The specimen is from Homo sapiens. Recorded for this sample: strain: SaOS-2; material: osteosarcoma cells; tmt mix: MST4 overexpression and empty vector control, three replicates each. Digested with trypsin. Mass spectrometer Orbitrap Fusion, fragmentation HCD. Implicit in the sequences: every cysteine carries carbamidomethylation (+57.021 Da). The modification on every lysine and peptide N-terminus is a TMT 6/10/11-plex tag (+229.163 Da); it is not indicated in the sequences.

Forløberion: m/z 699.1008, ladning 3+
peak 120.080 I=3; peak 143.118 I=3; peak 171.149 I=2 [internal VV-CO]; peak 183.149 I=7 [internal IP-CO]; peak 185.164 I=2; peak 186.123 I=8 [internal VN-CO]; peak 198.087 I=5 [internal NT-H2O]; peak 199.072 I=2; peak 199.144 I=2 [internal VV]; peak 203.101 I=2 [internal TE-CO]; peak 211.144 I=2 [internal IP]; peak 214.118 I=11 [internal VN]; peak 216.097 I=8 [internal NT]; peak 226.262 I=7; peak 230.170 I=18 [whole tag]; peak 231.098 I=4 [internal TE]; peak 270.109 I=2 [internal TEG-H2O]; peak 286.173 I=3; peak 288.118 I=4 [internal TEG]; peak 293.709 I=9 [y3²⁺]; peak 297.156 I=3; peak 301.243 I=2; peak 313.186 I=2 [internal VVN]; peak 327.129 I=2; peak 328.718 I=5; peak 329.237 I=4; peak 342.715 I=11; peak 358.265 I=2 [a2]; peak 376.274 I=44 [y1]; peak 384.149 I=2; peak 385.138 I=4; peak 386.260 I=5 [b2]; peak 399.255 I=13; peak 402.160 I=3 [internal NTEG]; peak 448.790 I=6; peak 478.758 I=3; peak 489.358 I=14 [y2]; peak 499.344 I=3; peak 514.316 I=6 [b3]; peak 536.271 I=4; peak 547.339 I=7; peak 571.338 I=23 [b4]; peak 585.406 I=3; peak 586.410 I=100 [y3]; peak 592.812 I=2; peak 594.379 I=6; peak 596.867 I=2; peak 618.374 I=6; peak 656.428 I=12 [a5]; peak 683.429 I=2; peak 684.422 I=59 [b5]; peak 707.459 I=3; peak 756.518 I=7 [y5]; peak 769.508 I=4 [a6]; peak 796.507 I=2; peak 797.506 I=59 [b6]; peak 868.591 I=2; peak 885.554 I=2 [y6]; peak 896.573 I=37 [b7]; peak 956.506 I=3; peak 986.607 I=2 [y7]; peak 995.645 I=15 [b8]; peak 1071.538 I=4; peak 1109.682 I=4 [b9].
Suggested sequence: GVQGIIVVNTEGIPIK - confident, 99%
Mods: only the fixed ones
Precursor mass error: -0.6 ppm
Intensity explained: 80%
Bond coverage: 13 of 15
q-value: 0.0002
Protein: Dynein light chain roadblock-type 1 (DYNLRB1, Q9NP97)
Residues: 16-31
Organism: Homo sapiens
Measured neutral mass: 2094.281 Da